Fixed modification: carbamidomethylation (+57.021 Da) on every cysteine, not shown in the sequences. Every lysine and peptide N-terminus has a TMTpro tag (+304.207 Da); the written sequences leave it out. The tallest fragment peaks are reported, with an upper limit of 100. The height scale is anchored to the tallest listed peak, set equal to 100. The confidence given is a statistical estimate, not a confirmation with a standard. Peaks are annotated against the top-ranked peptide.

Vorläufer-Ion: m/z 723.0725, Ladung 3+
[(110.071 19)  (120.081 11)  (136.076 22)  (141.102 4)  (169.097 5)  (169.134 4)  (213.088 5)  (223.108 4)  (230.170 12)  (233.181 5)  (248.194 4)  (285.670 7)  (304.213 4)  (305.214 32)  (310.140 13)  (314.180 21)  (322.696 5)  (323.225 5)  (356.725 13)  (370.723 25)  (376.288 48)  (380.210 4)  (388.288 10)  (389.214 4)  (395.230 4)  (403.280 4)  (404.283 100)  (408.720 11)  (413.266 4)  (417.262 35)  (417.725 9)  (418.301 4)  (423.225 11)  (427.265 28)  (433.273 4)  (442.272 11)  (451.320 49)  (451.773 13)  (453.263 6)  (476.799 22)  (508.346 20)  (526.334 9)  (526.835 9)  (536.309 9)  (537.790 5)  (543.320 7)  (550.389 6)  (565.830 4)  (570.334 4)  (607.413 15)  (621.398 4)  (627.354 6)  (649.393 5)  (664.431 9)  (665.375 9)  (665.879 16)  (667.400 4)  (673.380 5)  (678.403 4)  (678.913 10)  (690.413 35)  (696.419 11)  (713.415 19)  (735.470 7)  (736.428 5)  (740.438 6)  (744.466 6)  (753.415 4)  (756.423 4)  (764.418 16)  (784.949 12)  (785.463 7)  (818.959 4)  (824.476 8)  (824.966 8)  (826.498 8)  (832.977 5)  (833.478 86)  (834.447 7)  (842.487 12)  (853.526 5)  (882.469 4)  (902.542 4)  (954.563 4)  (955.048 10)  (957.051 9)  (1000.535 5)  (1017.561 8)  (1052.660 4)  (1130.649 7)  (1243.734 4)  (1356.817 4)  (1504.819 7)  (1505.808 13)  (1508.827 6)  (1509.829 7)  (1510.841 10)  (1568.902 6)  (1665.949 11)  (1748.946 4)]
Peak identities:
404.283: b1
833.478: y12-H3PO4^2
451.320: y1
376.288: a1
690.413: prec-H3PO4^3
417.262: y4^2
305.214: tag ion
713.415: b4
451.773: y5-H3PO4^2
310.140: internal PPD
784.949: y11-H3PO4^2
423.225: internal PPDI
1665.949: y12-H3PO4
678.913: y9-H3PO4^2
536.309: internal PPDIL
1017.561: y6-H3PO4
826.498: b5
1130.649: y7-H3PO4
1568.902: y11-H3PO4
213.088: internal PD
736.428: y10-H3PO4^2
649.393: internal PPDILL
882.469: y12^2
1052.660: b7
304.213: y2^2
1243.734: y8-H3PO4
565.830: y7-H3PO4^2
902.542: y5-H3PO4
1356.817: y9-H3PO4
Proposed peptides:
- VPPDILLDS(+79.97)PERK (99%)
Modified residues: phosphorylation on S9
Elemental formula: C82[13C]14H162N19[15N]4O30P
Protein: Nipped-B-like protein (NIPBL, Q6KC79)
Location: 310-322
Taxon: Homo sapiens
Cleavage: one end was not made by the enzyme

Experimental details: Source species: Homo sapiens. Conditions of this sample: strain: HEC-50B; material: cells; time: 12 days culture; extract: phosphopeptides (Fe-NTA enrichment); mixed conditions: wild type and MAPK14 knockout, 2D monolayer and 3D spheroid; fraction: 4. Protein cleavage by trypsin. Tandem mass spectra were obtained on Orbitrap Exploris 480 by means of HCD fragmentation.